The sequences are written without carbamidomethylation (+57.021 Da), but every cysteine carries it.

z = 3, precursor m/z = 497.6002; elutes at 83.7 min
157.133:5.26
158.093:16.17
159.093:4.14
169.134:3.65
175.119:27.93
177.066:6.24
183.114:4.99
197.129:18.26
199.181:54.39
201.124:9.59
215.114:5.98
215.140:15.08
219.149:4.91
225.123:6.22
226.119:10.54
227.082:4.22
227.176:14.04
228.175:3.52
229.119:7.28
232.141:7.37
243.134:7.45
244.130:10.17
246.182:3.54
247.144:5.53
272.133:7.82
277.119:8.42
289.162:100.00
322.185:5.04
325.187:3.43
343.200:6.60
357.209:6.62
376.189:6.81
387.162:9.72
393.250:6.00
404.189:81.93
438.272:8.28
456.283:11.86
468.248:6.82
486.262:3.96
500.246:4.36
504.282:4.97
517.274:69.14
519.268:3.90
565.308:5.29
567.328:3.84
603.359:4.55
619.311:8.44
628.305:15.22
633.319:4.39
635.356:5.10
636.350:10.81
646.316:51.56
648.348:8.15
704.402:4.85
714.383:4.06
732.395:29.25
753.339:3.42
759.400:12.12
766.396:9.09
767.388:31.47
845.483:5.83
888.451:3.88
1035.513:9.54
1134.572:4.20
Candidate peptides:
1. IDKVFEIEIDGGR [99%]
Elemental formula: C66H107N17O22 | Calculated monoisotopic mass: 1489.7777 Da | Intensity explained: 69% | Bonds covered: 11 of 12 | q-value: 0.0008 | Observed mass: 1489.779 Da | Residues the ladder does not order: I1-D2
Identified fragments: 289.162 is y3; 404.189 is y4; 517.274 is y5; 646.316 is y6; 732.395 is b6; 175.119 is y1; 158.093 is y1-NH3; 628.305 is y6-H2O; 215.140 is int(EI-CO); 759.400 is y7; 456.283 is b4; 244.130 is int(DK); 387.162 is y4-NH3; 201.124 is a2; 1035.513 is y9; 277.119 is int(FE); 438.272 is b4-H2O; 272.133 is y3-NH3; 243.134 is int(EI); 232.141 is y2; 229.119 is b2; 376.189 is int(VFE); 343.200 is int(DKV); 225.123 is int(EI-H2O); 215.114 is y2-NH3; 845.483 is b7; 247.144 is int(VF); 504.282 is int(KVFE); 219.149 is int(VF-CO); 704.402 is a6; 500.246 is y5-NH3; 1134.572 is y10; 714.383 is b6-H2O; 888.451 is y8

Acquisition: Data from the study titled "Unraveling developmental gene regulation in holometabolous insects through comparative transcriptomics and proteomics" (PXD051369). Species sampled: Bombyx mori. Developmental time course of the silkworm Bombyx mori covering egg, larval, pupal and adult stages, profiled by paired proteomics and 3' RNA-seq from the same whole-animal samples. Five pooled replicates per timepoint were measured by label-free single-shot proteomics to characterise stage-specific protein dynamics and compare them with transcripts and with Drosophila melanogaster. Protease used: trypsin. The instrument in this experiment was Orbitrap Exploris 480; ions were fragmented by HCD.